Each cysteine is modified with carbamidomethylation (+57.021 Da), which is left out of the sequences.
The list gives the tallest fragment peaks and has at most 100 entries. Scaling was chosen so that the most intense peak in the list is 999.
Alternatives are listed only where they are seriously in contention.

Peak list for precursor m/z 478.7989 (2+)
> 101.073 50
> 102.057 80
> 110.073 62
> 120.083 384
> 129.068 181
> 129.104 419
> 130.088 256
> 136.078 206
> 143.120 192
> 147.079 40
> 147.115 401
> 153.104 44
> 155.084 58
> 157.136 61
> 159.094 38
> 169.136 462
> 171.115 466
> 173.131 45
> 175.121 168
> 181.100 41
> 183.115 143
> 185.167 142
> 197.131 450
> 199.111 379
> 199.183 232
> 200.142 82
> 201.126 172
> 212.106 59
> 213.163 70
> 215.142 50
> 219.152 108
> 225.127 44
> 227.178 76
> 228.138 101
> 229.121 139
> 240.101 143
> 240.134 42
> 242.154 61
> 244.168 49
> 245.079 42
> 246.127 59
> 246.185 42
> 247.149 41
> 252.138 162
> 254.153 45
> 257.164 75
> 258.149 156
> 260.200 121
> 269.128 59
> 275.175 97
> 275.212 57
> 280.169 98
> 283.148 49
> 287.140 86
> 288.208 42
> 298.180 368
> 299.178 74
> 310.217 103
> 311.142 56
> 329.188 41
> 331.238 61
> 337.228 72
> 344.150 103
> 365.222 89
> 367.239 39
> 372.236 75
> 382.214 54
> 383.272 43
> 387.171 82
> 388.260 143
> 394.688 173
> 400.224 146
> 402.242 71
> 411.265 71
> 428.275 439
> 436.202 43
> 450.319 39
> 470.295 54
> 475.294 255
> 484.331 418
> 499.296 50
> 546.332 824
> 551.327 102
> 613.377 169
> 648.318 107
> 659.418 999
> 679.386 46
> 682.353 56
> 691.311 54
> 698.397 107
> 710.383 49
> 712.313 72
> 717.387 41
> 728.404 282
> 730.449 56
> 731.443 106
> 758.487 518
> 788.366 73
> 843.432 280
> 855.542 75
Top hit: TPVIAGSALK [98%]
Molecular formula: C43H77N11O13; Precursor error: +13.6 ppm; Matched intensity: 42%; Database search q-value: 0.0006; Measured neutral mass: 955.583 Da; Peptide ends: one end was not made by the enzyme
Peak identities: y1-H2O+ (129.104) | y1-NH3+ (130.088) | y1+ (147.115) | a2+ (171.115) | b2-H2O+ (181.100) | b2+ (199.111) | int(IAG) (242.154) | y2+ (260.200) | b3-H2O+ (280.169) | int(AGSA) (287.140) | b3+ (298.180) | int(PVI) (310.217) | int(IAGS) (329.188) | y3+ (331.238) | a4+ (383.272) | b4+ (411.265) | y9++ (428.275) | y5+ (475.294) | y6+ (546.332) | y7+ (659.418) | b8-H2O+ (679.386) | y8+ (758.487) | y9+ (855.542)

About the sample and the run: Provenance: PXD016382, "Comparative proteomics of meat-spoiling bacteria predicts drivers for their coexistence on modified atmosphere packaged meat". Recorded for this sample: material: bacterial cells; medium: meat simulation medium; time: exponential growth phase. Proteolysis: trypsin. MS/MS on Q Exactive HF-X, fragmentation by HCD.